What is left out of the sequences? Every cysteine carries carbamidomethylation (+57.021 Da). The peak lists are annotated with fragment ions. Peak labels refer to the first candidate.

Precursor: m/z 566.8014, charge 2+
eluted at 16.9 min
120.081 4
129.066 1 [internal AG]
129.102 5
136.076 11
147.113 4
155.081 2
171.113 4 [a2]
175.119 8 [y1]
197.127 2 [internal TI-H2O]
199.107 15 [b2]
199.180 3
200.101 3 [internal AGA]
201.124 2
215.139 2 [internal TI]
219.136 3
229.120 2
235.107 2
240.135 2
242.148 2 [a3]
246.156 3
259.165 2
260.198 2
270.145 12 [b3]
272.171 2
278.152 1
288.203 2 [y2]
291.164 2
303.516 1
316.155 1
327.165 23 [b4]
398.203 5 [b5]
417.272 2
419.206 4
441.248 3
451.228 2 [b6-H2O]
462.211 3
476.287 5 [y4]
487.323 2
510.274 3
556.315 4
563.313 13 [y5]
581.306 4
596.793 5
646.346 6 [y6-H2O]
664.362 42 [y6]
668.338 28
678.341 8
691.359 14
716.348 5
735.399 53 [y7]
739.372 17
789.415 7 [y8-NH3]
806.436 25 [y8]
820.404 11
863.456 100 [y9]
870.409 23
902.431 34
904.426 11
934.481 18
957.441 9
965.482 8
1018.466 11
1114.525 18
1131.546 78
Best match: [Formyl]-AVAGAATSSTIR (prob. 85%)
PTMs: formylation on the N-terminus
Mass error: -0.1 ppm
Bonds covered: 9 of 11
Protein match: Uncharacterized protein (CHLRE_07g338050v5, A8JCE9)
Position in protein: 71-82
Measured neutral mass: 1131.588 Da
Residues the ladder does not order: A1-V2, S9-T10

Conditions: The specimen is from Chlamydomonas reinhardtii. Recorded for this sample: material: cells, membrane-enriched pellet; treatment: UV-B; time: 16 h; medium: High Salt Medium. For digestion, trypsin was used. Tandem mass spectra were obtained on Q Exactive HF.